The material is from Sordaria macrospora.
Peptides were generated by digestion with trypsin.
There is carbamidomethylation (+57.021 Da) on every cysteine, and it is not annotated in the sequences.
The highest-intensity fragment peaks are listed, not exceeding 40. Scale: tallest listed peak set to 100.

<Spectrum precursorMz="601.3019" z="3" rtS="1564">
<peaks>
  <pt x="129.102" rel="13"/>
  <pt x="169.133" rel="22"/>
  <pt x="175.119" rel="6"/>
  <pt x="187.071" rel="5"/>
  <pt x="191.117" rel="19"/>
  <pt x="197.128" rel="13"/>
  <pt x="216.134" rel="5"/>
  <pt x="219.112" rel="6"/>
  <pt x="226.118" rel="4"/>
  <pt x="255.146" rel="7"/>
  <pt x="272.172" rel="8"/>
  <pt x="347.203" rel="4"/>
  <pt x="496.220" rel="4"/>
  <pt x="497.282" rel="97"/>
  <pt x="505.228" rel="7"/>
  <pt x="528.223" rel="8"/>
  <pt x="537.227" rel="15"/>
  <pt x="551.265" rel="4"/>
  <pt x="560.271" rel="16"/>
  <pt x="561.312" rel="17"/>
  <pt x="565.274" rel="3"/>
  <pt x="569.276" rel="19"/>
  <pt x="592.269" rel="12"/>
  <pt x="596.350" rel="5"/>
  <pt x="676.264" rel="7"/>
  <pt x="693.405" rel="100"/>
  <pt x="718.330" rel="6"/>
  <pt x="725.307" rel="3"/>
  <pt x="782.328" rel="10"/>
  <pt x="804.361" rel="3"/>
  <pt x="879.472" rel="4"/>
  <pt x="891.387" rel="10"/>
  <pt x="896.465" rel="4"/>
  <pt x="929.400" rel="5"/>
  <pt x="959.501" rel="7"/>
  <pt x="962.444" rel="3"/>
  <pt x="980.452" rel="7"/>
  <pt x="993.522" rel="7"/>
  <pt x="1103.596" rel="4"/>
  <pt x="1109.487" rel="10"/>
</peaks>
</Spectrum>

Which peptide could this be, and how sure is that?
AFSKPMSSSGEPVPQPR
Match probability: 0.99

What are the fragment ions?
y1 (175.12) | y2 (272.17) | y4 (497.28) | y5 (596.35) | y6 (693.41) | y6^2 (347.20) | y8 (879.47) | b2 (219.11) | b10 (980.45) | b11 (1109.49) | y2-17 (255.15) | b10-18 (962.44) | a2 (191.12) | internal PV-28 (169.13) | internal GE (187.07) | internal PV (197.13) | internal SK (216.13) | internal PQ (226.12)

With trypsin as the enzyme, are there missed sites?
The peptide contains none.